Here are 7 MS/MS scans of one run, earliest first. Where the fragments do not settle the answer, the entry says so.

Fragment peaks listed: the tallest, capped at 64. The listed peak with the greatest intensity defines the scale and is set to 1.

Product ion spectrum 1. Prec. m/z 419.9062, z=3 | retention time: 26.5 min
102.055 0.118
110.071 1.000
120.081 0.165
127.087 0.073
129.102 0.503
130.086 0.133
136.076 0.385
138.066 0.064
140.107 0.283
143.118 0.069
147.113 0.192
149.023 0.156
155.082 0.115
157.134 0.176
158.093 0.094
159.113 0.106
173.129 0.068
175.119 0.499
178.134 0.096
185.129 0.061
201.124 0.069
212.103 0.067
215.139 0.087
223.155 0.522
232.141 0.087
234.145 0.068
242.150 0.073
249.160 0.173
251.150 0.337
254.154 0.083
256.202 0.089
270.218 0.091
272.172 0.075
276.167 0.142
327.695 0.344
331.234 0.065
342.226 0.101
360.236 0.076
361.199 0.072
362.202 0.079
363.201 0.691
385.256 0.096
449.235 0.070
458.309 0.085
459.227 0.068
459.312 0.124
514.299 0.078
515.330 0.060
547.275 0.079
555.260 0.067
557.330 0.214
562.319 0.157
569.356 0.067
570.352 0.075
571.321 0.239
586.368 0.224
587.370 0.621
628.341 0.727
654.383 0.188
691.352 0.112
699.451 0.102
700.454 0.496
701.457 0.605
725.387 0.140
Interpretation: K[Propionyl]IKEGVEEAAK [35%]
Measured neutral mass: 1256.697 Da
Peaks accounted for:
102.055 0.118 "imm(E)"
110.071 1.000 "?"
120.081 0.165 "?"
127.087 0.073 "?"
129.102 0.503 "y1-H2O"
130.086 0.133 "y1-NH3"
136.076 0.385 "?"
138.066 0.064 "?"
140.107 0.283 "?"
143.118 0.069 "?"
147.113 0.192 "y1"
149.023 0.156 "?"
155.082 0.115 "?"
157.134 0.176 "a1"
158.093 0.094 "?"
159.113 0.106 "?"
173.129 0.068 "?"
175.119 0.499 "?"
178.134 0.096 "?"
185.129 0.061 "?"
201.124 0.069 "y2-NH3"
212.103 0.067 "?"
215.139 0.087 "?"
223.155 0.522 "?"
232.141 0.087 "?"
234.145 0.068 "?"
242.150 0.073 "?"
249.160 0.173 "?"
251.150 0.337 "?"
254.154 0.083 "?"
256.202 0.089 "?"
270.218 0.091 "a2"
272.172 0.075 "?"
276.167 0.142 "?"
327.695 0.344 "?"
331.234 0.065 "?"
342.226 0.101 "?"
360.236 0.076 "?"
361.199 0.072 "?"
362.202 0.079 "?"
363.201 0.691 "?"
385.256 0.096 "?"
449.235 0.070 "?"
458.309 0.085 "?"
459.227 0.068 "?"
459.312 0.124 "?"
514.299 0.078 "?"
515.330 0.060 "?"
547.275 0.079 "y5"
555.260 0.067 "?"
557.330 0.214 "?"
562.319 0.157 "?"
569.356 0.067 "?"
570.352 0.075 "?"
571.321 0.239 "?"
586.368 0.224 "?"
587.370 0.621 "?"
628.341 0.727 "y6-H2O"
654.383 0.188 "?"
691.352 0.112 "?"
699.451 0.102 "?"
700.454 0.496 "?"
701.457 0.605 "?"
725.387 0.140 "?"

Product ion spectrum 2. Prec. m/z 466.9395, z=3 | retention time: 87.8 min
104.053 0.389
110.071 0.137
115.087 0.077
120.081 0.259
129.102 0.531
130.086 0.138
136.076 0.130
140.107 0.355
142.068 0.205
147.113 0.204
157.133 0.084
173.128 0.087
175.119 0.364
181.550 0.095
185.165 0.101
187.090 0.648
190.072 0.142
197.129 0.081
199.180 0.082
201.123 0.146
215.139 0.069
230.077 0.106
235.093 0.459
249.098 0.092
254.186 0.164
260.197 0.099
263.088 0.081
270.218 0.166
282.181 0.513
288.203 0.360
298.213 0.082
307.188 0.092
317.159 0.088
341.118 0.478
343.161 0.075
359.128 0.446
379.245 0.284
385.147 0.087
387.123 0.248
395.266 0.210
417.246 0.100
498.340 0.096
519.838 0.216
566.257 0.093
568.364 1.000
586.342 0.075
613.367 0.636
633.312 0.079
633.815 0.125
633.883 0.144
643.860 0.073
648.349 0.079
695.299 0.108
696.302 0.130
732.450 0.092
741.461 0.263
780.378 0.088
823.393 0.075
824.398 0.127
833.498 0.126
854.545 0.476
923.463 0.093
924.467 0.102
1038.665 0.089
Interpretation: MMPK[Propionyl]LKPVELR with an M+1 precursor [90%]
Backbone bonds with an ion: 9 of 10
Source protein: DNA-dependent protein kinase catalytic subunit (PRKDC, P78527)
Measured neutral mass: 1397.797 Da (M+1 peak)
Peaks accounted for:
104.053 0.389 "imm(M)"
110.071 0.137 "?"
115.087 0.077 "?"
120.081 0.259 "?"
129.102 0.531 "?"
130.086 0.138 "?"
136.076 0.130 "?"
140.107 0.355 "?"
142.068 0.205 "?"
147.113 0.204 "?"
157.133 0.084 "?"
173.128 0.087 "?"
175.119 0.364 "y1"
181.550 0.095 "?"
185.165 0.101 "?"
187.090 0.648 "?"
190.072 0.142 "?"
197.129 0.081 "?"
199.180 0.082 "?"
201.123 0.146 "?"
215.139 0.069 "?"
230.077 0.106 "?"
235.093 0.459 "a2"
249.098 0.092 "?"
254.186 0.164 "?"
260.197 0.099 "?"
263.088 0.081 "b2"
270.218 0.166 "?"
282.181 0.513 "?"
288.203 0.360 "y2"
298.213 0.082 "?"
307.188 0.092 "y5 2+"
317.159 0.088 "?"
341.118 0.478 "?"
343.161 0.075 "?"
359.128 0.446 "?"
379.245 0.284 "y9 3+"
385.147 0.087 "?"
387.123 0.248 "?"
395.266 0.210 "PK[Propionyl]L internal"
417.246 0.100 "y3"
498.340 0.096 "?"
519.838 0.216 "y8 2+"
566.257 0.093 "?"
568.364 1.000 "y9 2+"
586.342 0.075 "?"
613.367 0.636 "y5"
633.312 0.079 "?"
633.815 0.125 "?"
633.883 0.144 "y10 2+"
643.860 0.073 "?"
648.349 0.079 "?"
695.299 0.108 "?"
696.302 0.130 "?"
732.450 0.092 "?"
741.461 0.263 "y6"
780.378 0.088 "?"
823.393 0.075 "?"
824.398 0.127 "?"
833.498 0.126 "?"
854.545 0.476 "y7"
923.463 0.093 "?"
924.467 0.102 "?"
1038.665 0.089 "y8"

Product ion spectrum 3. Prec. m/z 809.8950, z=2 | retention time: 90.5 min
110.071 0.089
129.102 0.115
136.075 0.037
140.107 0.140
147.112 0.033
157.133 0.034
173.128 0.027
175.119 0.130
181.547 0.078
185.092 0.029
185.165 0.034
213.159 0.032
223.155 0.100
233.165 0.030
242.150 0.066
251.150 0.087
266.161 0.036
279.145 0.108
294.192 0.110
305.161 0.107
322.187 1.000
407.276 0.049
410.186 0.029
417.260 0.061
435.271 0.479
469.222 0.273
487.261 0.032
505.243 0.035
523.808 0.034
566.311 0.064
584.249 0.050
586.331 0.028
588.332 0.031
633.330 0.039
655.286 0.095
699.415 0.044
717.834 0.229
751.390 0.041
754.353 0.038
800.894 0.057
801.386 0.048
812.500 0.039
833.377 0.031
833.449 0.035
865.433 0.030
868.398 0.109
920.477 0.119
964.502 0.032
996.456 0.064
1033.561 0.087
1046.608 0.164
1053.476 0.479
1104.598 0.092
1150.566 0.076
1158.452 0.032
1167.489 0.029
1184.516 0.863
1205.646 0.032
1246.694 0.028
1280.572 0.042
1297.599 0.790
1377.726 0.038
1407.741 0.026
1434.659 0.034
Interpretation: K[Propionyl]HIMGQNVADYMR [90%]
Backbone bonds with an ion: 11 of 12
Source protein: Large ribosomal subunit protein uL18 (RPL5, P46777)
Measured neutral mass: 1617.775 Da
Peaks accounted for:
110.071 0.089 "imm(H)"
129.102 0.115 "?"
136.075 0.037 "imm(Y)"
140.107 0.140 "?"
147.112 0.033 "?"
157.133 0.034 "a1"
173.128 0.027 "?"
175.119 0.130 "y1"
181.547 0.078 "?"
185.092 0.029 "?"
185.165 0.034 "?"
213.159 0.032 "?"
223.155 0.100 "HI-CO internal"
233.165 0.030 "?"
242.150 0.066 "?"
251.150 0.087 "HI internal"
266.161 0.036 "?"
279.145 0.108 "?"
294.192 0.110 "a2"
305.161 0.107 "b2-NH3"
322.187 1.000 "b2"
407.276 0.049 "a3"
410.186 0.029 "?"
417.260 0.061 "b3-H2O"
435.271 0.479 "b3"
469.222 0.273 "y3"
487.261 0.032 "?"
505.243 0.035 "?"
523.808 0.034 "?"
566.311 0.064 "b4"
584.249 0.050 "y4"
586.331 0.028 "?"
588.332 0.031 "?"
633.330 0.039 "?"
655.286 0.095 "y5"
699.415 0.044 "?"
717.834 0.229 "y12 2+"
751.390 0.041 "b6"
754.353 0.038 "y6"
800.894 0.057 "p-H2O 2+"
801.386 0.048 "p-NH3 2+"
812.500 0.039 "?"
833.377 0.031 "?"
833.449 0.035 "?"
865.433 0.030 "b7"
868.398 0.109 "y7"
920.477 0.119 "?"
964.502 0.032 "b8"
996.456 0.064 "y8"
1033.561 0.087 "?"
1046.608 0.164 "?"
1053.476 0.479 "y9"
1104.598 0.092 "?"
1150.566 0.076 "b10"
1158.452 0.032 "?"
1167.489 0.029 "y10-NH3"
1184.516 0.863 "y10"
1205.646 0.032 "?"
1246.694 0.028 "?"
1280.572 0.042 "y11-NH3"
1297.599 0.790 "y11"
1377.726 0.038 "?"
1407.741 0.026 "?"
1434.659 0.034 "y12"

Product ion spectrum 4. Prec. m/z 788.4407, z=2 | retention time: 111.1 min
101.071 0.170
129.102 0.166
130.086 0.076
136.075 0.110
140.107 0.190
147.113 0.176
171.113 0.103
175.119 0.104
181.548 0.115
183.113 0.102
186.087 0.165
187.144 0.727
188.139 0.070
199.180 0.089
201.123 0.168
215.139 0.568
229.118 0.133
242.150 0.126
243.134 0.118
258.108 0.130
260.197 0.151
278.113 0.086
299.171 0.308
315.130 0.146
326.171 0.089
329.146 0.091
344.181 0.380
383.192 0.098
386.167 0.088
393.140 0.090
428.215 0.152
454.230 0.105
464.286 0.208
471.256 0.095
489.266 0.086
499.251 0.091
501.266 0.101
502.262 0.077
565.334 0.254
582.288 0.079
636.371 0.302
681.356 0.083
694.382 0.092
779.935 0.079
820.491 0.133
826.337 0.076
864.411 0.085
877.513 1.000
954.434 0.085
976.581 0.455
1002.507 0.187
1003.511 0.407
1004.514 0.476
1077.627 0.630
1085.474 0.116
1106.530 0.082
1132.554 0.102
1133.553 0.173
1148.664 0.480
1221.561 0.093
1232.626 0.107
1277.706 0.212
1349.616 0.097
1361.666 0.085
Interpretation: LGQEATVGK[Propionyl]ATGFLK [90%]
Backbone bonds with an ion: 12 of 14
Source protein: ATP-citrate synthase (ACLY, P53396)
Measured neutral mass: 1574.867 Da
Peaks accounted for:
101.071 0.170 "imm(Q)"
129.102 0.166 "y1-H2O"
130.086 0.076 "y1-NH3"
136.075 0.110 "?"
140.107 0.190 "?"
147.113 0.176 "y1"
171.113 0.103 "b2"
175.119 0.104 "?"
181.548 0.115 "?"
183.113 0.102 "TV-H2O internal"
186.087 0.165 "GQ internal"
187.144 0.727 "?"
188.139 0.070 "?"
199.180 0.089 "?"
201.123 0.168 "TV internal"
215.139 0.568 "?"
229.118 0.133 "?"
242.150 0.126 "GK[Propionyl] internal"
243.134 0.118 "?"
258.108 0.130 "QE internal"
260.197 0.151 "y2"
278.113 0.086 "?"
299.171 0.308 "b3"
315.130 0.146 "GQE internal"
326.171 0.089 "?"
329.146 0.091 "QEA internal"
344.181 0.380 "?"
383.192 0.098 "?"
386.167 0.088 "GQEA internal"
393.140 0.090 "?"
428.215 0.152 "b4"
454.230 0.105 "?"
464.286 0.208 "y4"
471.256 0.095 "a5"
489.266 0.086 "?"
499.251 0.091 "b5"
501.266 0.101 "?"
502.262 0.077 "?"
565.334 0.254 "y5"
582.288 0.079 "b6-H2O"
636.371 0.302 "y6"
681.356 0.083 "b7-H2O"
694.382 0.092 "y13-H2O 2+"
779.935 0.079 "?"
820.491 0.133 "y7"
826.337 0.076 "?"
864.411 0.085 "?"
877.513 1.000 "y8"
954.434 0.085 "?"
976.581 0.455 "y9"
1002.507 0.187 "?"
1003.511 0.407 "?"
1004.514 0.476 "?"
1077.627 0.630 "y10"
1085.474 0.116 "?"
1106.530 0.082 "?"
1132.554 0.102 "?"
1133.553 0.173 "?"
1148.664 0.480 "y11"
1221.561 0.093 "?"
1232.626 0.107 "?"
1277.706 0.212 "y12"
1349.616 0.097 "?"
1361.666 0.085 "?"

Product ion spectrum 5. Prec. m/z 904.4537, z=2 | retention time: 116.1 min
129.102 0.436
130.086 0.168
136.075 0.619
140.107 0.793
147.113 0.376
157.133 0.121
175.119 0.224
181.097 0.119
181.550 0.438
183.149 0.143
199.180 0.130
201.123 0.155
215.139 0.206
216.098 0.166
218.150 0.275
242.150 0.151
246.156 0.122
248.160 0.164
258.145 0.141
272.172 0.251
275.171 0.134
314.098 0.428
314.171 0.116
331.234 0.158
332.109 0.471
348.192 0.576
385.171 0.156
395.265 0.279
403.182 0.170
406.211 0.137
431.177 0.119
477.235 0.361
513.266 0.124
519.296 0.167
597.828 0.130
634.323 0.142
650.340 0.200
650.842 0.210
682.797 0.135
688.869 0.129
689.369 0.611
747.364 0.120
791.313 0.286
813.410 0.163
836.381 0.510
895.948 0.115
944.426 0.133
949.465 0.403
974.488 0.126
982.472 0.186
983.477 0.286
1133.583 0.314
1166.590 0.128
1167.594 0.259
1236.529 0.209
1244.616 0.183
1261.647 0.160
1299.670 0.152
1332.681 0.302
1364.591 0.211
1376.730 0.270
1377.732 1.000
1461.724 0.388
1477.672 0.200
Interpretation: ESDVPLK[Propionyl]TEEFEVTK with an M+1 precursor [40%]
Measured neutral mass: 1806.893 Da (M+1 peak)
Peaks accounted for:
129.102 0.436 "y1-H2O"
130.086 0.168 "y1-NH3"
136.075 0.619 "?"
140.107 0.793 "?"
147.113 0.376 "y1"
157.133 0.121 "?"
175.119 0.224 "?"
181.097 0.119 "?"
181.550 0.438 "?"
183.149 0.143 "?"
199.180 0.130 "?"
201.123 0.155 "?"
215.139 0.206 "?"
216.098 0.166 "?"
218.150 0.275 "?"
242.150 0.151 "?"
246.156 0.122 "?"
248.160 0.164 "y2"
258.145 0.141 "?"
272.172 0.251 "?"
275.171 0.134 "?"
314.098 0.428 "b3-H2O"
314.171 0.116 "?"
331.234 0.158 "?"
332.109 0.471 "b3"
348.192 0.576 "?"
385.171 0.156 "?"
395.265 0.279 "?"
403.182 0.170 "a4"
406.211 0.137 "?"
431.177 0.119 "b4"
477.235 0.361 "?"
513.266 0.124 "?"
519.296 0.167 "?"
597.828 0.130 "?"
634.323 0.142 "?"
650.340 0.200 "?"
650.842 0.210 "?"
682.797 0.135 "?"
688.869 0.129 "y11 2+"
689.369 0.611 "y11 2+ iso1"
747.364 0.120 "?"
791.313 0.286 "?"
813.410 0.163 "?"
836.381 0.510 "?"
895.948 0.115 "?"
944.426 0.133 "?"
949.465 0.403 "?"
974.488 0.126 "?"
982.472 0.186 "y8"
983.477 0.286 "y8 iso1"
1133.583 0.314 "?"
1166.590 0.128 "y9"
1167.594 0.259 "y9 iso1"
1236.529 0.209 "?"
1244.616 0.183 "?"
1261.647 0.160 "?"
1299.670 0.152 "?"
1332.681 0.302 "?"
1364.591 0.211 "?"
1376.730 0.270 "y11"
1377.732 1.000 "y11 iso1"
1461.724 0.388 "?"
1477.672 0.200 "?"

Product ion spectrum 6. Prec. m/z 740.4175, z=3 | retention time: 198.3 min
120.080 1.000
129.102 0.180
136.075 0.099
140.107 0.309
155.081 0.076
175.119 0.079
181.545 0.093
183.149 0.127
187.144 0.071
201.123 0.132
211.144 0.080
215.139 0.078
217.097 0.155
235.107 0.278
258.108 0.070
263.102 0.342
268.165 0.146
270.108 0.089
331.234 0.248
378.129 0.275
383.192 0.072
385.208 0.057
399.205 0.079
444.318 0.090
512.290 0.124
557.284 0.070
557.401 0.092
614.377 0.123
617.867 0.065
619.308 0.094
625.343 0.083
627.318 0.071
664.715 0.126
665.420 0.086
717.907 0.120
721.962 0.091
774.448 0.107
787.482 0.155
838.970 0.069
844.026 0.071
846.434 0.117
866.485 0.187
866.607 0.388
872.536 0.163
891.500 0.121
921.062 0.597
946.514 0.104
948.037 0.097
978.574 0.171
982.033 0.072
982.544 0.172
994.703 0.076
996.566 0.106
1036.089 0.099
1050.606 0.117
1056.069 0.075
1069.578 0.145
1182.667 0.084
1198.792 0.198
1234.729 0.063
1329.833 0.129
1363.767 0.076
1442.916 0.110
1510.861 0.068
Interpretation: FDDPGLMLMGFKPLVLLK[Propionyl]K with an M+1 precursor [70%]
Measured neutral mass: 2218.231 Da (M+1 peak)
Peaks accounted for:
120.080 1.000 "imm(F)"
129.102 0.180 "y1-H2O"
136.075 0.099 "?"
140.107 0.309 "?"
155.081 0.076 "PG internal"
175.119 0.079 "?"
181.545 0.093 "?"
183.149 0.127 "PL-CO internal"
187.144 0.071 "?"
201.123 0.132 "?"
211.144 0.080 "PL internal"
215.139 0.078 "?"
217.097 0.155 "?"
235.107 0.278 "a2"
258.108 0.070 "?"
263.102 0.342 "b2"
268.165 0.146 "PGL internal"
270.108 0.089 "DPG internal"
331.234 0.248 "y2"
378.129 0.275 "b3"
383.192 0.072 "DPGL internal"
385.208 0.057 "?"
399.205 0.079 "PGLM internal"
444.318 0.090 "y3"
512.290 0.124 "PGLML internal"
557.284 0.070 "?"
557.401 0.092 "y4"
614.377 0.123 "y16 3+"
617.867 0.065 "?"
619.308 0.094 "?"
625.343 0.083 "?"
627.318 0.071 "?"
664.715 0.126 "?"
665.420 0.086 "y11 2+"
717.907 0.120 "?"
721.962 0.091 "y12 2+"
774.448 0.107 "?"
787.482 0.155 "y13 2+"
838.970 0.069 "?"
844.026 0.071 "y14 2+"
846.434 0.117 "?"
866.485 0.187 "?"
866.607 0.388 "y7"
872.536 0.163 "y15 2+"
891.500 0.121 "?"
921.062 0.597 "y16 2+"
946.514 0.104 "?"
948.037 0.097 "?"
978.574 0.171 "y17 2+"
982.033 0.072 "?"
982.544 0.172 "?"
994.703 0.076 "y8"
996.566 0.106 "?"
1036.089 0.099 "y18 2+"
1050.606 0.117 "?"
1056.069 0.075 "?"
1069.578 0.145 "?"
1182.667 0.084 "?"
1198.792 0.198 "y10"
1234.729 0.063 "?"
1329.833 0.129 "y11"
1363.767 0.076 "?"
1442.916 0.110 "y12"
1510.861 0.068 "?"

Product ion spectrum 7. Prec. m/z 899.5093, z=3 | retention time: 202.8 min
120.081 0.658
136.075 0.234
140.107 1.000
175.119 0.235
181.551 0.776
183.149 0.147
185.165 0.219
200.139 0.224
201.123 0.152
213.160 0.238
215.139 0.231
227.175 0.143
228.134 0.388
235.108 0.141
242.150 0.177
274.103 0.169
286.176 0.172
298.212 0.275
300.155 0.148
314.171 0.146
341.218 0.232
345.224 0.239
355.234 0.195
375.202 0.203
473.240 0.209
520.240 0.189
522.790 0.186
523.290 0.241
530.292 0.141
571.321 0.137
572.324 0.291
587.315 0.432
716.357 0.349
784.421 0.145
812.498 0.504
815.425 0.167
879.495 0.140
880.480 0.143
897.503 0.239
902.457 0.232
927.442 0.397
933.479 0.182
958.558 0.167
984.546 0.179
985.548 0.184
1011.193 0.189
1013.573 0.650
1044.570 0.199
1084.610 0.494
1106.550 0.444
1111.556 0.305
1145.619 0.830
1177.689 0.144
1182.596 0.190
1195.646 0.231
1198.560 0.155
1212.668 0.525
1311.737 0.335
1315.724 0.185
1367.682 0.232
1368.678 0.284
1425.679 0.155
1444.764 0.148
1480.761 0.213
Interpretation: LK[Propionyl]SIDNGIFVQLVQANSPASLVGLR with an M+1 precursor [90%]
Backbone bonds with an ion: 12 of 24
Source protein: Syntenin-1 (SDCBP, O00560)
Measured neutral mass: 2695.506 Da (M+1 peak)
Peaks accounted for:
120.081 0.658 "imm(F)"
136.075 0.234 "?"
140.107 1.000 "?"
175.119 0.235 "y1"
181.551 0.776 "?"
183.149 0.147 "?"
185.165 0.219 "?"
200.139 0.224 "?"
201.123 0.152 "?"
213.160 0.238 "?"
215.139 0.231 "?"
227.175 0.143 "?"
228.134 0.388 "?"
235.108 0.141 "?"
242.150 0.177 "?"
274.103 0.169 "?"
286.176 0.172 "?"
298.212 0.275 "b2"
300.155 0.148 "?"
314.171 0.146 "?"
341.218 0.232 "VQL internal"
345.224 0.239 "y3"
355.234 0.195 "?"
375.202 0.203 "FVQ internal"
473.240 0.209 "?"
520.240 0.189 "?"
522.790 0.186 "b9 2+"
523.290 0.241 "b9 2+ iso1"
530.292 0.141 "?"
571.321 0.137 "?"
572.324 0.291 "b10 2+"
587.315 0.432 "?"
716.357 0.349 "?"
784.421 0.145 "b7"
812.498 0.504 "y8"
815.425 0.167 "?"
879.495 0.140 "b8-H2O"
880.480 0.143 "b8-NH3"
897.503 0.239 "b8"
902.457 0.232 "?"
927.442 0.397 "?"
933.479 0.182 "?"
958.558 0.167 "?"
984.546 0.179 "?"
985.548 0.184 "?"
1011.193 0.189 "?"
1013.573 0.650 "y10"
1044.570 0.199 "b9"
1084.610 0.494 "y11"
1106.550 0.444 "?"
1111.556 0.305 "?"
1145.619 0.830 "?"
1177.689 0.144 "?"
1182.596 0.190 "?"
1195.646 0.231 "y12-NH3"
1198.560 0.155 "?"
1212.668 0.525 "y12"
1311.737 0.335 "y13"
1315.724 0.185 "?"
1367.682 0.232 "?"
1368.678 0.284 "?"
1425.679 0.155 "?"
1444.764 0.148 "?"
1480.761 0.213 "?"

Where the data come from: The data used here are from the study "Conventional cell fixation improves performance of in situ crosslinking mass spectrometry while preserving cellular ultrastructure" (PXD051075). Species listed for the study: Escherichia coli and Homo sapiens. Recorded for this sample: strain: A549; material: cells; treatment: 4% formaldehyde fixation; dose: 1 mM labeling reagent; time: 30 min labeling; medium: Ham's F-12K with 10% FBS. Proteolytic enzyme: trypsin. Spectra from Orbitrap Eclipse, fragmentation method HCD.